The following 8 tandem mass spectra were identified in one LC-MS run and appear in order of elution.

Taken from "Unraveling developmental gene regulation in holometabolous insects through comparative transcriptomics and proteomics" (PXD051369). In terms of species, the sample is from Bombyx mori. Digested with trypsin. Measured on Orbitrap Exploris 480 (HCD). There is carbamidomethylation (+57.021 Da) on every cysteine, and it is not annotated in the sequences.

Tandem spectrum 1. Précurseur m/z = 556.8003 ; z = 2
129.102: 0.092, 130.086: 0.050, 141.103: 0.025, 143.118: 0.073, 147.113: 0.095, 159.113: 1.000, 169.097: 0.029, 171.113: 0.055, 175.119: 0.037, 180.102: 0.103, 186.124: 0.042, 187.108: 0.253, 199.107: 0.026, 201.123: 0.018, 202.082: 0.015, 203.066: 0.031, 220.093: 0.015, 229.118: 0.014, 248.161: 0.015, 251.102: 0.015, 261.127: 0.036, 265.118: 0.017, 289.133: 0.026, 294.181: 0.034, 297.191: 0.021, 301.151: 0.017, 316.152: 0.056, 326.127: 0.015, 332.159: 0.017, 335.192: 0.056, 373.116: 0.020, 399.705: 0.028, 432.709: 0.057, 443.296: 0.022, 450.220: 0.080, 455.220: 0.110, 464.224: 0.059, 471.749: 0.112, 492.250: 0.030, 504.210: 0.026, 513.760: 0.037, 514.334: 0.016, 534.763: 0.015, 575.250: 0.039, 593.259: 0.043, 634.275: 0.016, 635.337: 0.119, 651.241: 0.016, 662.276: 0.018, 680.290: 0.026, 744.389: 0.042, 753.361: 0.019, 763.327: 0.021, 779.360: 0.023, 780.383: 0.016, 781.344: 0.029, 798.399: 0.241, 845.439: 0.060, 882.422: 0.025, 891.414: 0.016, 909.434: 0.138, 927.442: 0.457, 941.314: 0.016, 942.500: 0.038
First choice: VAPTDDAPAKK 90%
Mods: none
Monoisotopic mass: 1111.5873 Da
Explained intensity: 14%
Species: Bombyx mori
Identified fragments:
* 129.10 = y1-H2O
* 130.09 = y1-NH3
* 143.12 = a2
* 147.11 = y1
* 171.11 = b2
* 443.30 = y4
* 471.75 = y9 2+
* 514.33 = y5
* 744.39 = y7
* 845.44 = y8

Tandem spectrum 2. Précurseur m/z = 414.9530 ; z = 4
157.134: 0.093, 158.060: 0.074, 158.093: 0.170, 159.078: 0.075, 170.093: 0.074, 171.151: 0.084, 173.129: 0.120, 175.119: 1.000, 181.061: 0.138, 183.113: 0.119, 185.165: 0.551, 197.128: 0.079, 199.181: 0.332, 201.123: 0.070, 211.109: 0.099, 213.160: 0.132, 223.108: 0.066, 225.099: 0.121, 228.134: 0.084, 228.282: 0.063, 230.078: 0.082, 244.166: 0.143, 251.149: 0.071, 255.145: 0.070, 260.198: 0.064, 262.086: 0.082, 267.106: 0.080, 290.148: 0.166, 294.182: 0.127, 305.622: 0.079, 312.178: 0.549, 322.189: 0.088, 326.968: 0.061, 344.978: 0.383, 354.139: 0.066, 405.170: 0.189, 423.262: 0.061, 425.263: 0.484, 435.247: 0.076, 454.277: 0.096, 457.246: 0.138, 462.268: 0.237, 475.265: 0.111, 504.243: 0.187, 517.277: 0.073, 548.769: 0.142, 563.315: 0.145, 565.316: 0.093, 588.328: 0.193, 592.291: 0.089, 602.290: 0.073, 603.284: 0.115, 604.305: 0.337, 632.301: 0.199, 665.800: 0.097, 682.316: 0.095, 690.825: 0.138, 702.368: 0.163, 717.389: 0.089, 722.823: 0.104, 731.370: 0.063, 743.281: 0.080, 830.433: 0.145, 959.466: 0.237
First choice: VLNM[Oxidation]SHEQNYLHR 99%
Mods: oxidation on M4
Monoisotopic mass: 1655.7838 Da
Explained intensity: 47%
Identified fragments:
* 158.09 = y1-NH3
* 175.12 = y1
* 185.17 = a2
* 213.16 = b2
* 225.10 = int SH
* 228.13 = int LN
* 251.15 = int LH
* 262.09 = int NM[Oxidation]
* 312.18 = y2
* 354.14 = int SHE
* 425.26 = y3
* 548.77 = y8 2+
* 588.33 = y4
* 592.29 = y9 2+
* 665.80 = y10 2+
* 690.83 = y11-CH4SO 2+
* 702.37 = y5
* 722.82 = y11 2+
* 830.43 = y6
* 959.47 = y7

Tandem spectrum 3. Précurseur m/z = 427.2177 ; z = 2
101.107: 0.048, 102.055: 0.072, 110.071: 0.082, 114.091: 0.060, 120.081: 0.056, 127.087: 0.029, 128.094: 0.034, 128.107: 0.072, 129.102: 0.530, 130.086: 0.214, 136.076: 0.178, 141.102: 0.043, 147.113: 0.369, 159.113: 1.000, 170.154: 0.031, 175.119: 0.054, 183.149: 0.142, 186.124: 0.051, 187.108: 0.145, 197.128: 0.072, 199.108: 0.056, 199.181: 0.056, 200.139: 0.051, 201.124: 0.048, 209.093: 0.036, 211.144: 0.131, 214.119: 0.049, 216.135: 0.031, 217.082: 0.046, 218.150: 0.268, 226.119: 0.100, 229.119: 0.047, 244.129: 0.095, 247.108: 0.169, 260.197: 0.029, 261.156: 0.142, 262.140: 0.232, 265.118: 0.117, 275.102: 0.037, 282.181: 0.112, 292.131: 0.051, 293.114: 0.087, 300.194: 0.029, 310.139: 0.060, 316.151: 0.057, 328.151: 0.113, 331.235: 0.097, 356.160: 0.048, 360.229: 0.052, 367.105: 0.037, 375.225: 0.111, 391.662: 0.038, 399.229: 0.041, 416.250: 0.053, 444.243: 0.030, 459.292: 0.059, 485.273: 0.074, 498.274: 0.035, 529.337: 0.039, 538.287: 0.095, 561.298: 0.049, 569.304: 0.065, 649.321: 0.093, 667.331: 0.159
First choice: SVEYLDK 98%
Mods: none
Monoisotopic mass: 852.4229 Da
Explained intensity: 56%
Identified fragments:
* 101.11 = imm K
* 102.06 = imm E
* 129.10 = y1-H2O
* 130.09 = y1-NH3
* 136.08 = imm Y
* 147.11 = y1
* 159.11 = a2
* 187.11 = b2
* 201.12 = int VE-CO
* 229.12 = int VE
* 244.13 = y2-H2O
* 262.14 = y2
* 265.12 = int EY-CO
* 275.10 = int EY-H2O
* 293.11 = int EY
* 316.15 = b3
* 375.23 = y3
* 538.29 = y4
* 649.32 = y5-H2O
* 667.33 = y5

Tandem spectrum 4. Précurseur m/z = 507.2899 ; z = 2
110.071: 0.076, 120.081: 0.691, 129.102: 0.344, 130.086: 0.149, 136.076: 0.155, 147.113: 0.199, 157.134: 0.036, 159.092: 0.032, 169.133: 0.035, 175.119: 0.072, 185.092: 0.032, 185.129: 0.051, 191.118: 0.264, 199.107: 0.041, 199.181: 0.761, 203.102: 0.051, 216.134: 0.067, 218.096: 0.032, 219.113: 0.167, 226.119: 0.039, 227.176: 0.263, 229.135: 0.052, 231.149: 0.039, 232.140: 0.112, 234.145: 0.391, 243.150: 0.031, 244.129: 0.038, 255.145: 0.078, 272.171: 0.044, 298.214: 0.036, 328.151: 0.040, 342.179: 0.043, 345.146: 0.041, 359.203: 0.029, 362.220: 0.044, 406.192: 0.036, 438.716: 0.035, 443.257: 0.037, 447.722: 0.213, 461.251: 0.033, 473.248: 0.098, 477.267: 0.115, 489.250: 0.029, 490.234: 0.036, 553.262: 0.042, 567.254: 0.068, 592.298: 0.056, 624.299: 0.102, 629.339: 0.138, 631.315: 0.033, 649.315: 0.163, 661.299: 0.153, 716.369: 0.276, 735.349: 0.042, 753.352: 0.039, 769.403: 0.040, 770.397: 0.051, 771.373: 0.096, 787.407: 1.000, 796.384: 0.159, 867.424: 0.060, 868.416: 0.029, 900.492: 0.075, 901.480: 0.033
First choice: LIASGVNSPR 99%
Mods: none
Monoisotopic mass: 1012.5665 Da
Explained intensity: 39%
Identified fragments:
* 175.12 = y1
* 199.18 = a2
* 226.12 = int SGV-H2O
* 227.18 = b2
* 244.13 = int SGV
* 255.15 = y2-NH3
* 272.17 = y2
* 298.21 = b3
* 342.18 = y3-NH3
* 359.20 = y3
* 473.25 = y4
* 629.34 = y6
* 716.37 = y7
* 769.40 = y8-H2O
* 787.41 = y8
* 900.49 = y9

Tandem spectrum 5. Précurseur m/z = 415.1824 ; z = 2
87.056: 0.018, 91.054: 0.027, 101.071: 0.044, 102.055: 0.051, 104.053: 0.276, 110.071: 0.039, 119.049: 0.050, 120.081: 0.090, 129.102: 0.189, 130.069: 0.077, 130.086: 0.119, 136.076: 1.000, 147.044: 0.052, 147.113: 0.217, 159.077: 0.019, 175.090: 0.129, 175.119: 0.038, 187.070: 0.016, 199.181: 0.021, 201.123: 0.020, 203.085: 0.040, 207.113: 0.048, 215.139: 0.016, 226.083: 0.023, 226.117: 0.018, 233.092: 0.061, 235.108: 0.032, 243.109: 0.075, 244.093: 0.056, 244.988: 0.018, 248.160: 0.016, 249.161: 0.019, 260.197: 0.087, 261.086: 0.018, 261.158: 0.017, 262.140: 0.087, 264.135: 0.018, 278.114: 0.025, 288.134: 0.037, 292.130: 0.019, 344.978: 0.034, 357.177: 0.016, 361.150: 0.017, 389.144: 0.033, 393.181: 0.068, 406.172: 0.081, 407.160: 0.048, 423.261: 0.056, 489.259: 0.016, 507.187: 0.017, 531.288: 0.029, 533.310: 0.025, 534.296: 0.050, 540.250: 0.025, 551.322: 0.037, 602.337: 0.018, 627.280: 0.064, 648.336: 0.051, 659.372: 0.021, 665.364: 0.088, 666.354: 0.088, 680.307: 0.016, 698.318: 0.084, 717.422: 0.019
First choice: MASFMDK 99%
Mods: none
Monoisotopic mass: 828.3510 Da
Explained intensity: 33%
Identified fragments:
* 104.05 = imm M
* 120.08 = imm F
* 129.10 = y1-H2O
* 130.09 = y1-NH3
* 147.11 = y1
* 175.09 = a2
* 203.09 = b2
* 262.14 = y2
* 393.18 = y3
* 540.25 = y4
* 627.28 = y5
* 680.31 = y6-H2O
* 698.32 = y6

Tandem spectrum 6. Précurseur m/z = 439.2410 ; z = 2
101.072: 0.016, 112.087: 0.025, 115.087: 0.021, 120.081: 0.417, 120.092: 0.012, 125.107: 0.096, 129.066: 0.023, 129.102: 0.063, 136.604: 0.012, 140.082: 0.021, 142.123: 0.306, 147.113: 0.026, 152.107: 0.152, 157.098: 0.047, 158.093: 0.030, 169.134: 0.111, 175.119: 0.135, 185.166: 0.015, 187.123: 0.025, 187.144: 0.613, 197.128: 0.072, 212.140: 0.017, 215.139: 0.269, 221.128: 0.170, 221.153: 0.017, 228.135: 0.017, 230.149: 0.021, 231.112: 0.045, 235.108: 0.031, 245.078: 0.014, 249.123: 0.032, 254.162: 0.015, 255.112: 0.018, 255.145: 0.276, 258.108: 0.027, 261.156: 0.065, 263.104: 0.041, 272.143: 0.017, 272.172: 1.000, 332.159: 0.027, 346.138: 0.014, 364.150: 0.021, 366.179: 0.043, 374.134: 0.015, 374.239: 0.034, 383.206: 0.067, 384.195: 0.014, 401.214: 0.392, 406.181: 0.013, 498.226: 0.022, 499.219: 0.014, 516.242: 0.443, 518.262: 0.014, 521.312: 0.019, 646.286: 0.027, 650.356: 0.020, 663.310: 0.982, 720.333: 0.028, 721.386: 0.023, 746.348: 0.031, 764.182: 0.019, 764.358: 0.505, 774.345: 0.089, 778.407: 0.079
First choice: VGAEFLNK 90%
Mods: none
Monoisotopic mass: 876.4705 Da
Explained intensity: 11%
Species: Bombyx mori
Identified fragments:
* 120.08 = imm F
* 129.10 = a2
* 147.11 = y1
* 157.10 = b2
* 228.14 = b3
* 261.16 = y2
* 374.24 = y3
* 521.31 = y4
* 650.36 = y5
* 721.39 = y6
* 778.41 = y7
Looks chimeric with: LTFDEPR [z=2] - y1 175.12, b2 215.14, y2 272.17, y3 401.21, y4 516.24, y5 663.31, y6 764.36

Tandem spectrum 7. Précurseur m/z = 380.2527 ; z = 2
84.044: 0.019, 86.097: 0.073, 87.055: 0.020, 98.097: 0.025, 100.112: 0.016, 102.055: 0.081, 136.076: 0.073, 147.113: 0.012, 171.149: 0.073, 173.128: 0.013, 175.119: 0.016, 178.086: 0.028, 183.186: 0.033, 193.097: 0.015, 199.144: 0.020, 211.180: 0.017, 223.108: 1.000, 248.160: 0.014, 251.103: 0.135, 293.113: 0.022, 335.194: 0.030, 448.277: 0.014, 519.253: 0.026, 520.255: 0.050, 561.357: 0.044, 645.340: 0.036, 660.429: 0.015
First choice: VVLLSTK 99%
Mods: none
Monoisotopic mass: 758.4902 Da
Explained intensity: 15%
Identified fragments:
* 86.10 = imm L/I
* 147.11 = y1
* 171.15 = a2
* 199.14 = b2
* 248.16 = y2
* 335.19 = y3
* 448.28 = y4
* 561.36 = y5
* 660.43 = y6

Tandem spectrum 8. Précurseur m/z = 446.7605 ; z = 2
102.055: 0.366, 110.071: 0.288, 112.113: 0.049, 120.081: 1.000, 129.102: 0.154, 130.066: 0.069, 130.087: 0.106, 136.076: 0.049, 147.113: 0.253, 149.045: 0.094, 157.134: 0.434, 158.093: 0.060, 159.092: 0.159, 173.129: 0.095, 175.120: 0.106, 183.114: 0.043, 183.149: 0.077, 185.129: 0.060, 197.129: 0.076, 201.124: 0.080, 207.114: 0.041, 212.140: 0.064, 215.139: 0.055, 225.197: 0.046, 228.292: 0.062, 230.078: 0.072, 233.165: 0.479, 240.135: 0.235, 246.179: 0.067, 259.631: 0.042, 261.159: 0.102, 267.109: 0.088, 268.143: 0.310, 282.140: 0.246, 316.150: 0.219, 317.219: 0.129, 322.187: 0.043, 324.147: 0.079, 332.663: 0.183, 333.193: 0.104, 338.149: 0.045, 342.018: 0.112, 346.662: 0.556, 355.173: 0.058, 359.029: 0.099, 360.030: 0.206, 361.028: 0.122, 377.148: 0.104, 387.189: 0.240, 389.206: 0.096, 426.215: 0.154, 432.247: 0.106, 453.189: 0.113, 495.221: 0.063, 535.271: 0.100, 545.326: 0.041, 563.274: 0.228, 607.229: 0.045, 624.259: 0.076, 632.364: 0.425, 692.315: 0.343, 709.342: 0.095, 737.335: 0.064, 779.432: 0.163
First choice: LFSIDAVK 99%
Mods: none
Monoisotopic mass: 891.5066 Da
Explained intensity: 35%
Species: Bombyx mori
Identified fragments:
* 120.08 = imm F
* 129.10 = y1-H2O
* 130.09 = y1-NH3
* 147.11 = y1
* 233.17 = a2
* 246.18 = y2
* 261.16 = b2
* 316.15 = int SID
* 317.22 = y3
* 387.19 = int SIDA
* 432.25 = y4
* 545.33 = y5
* 632.36 = y6
* 779.43 = y7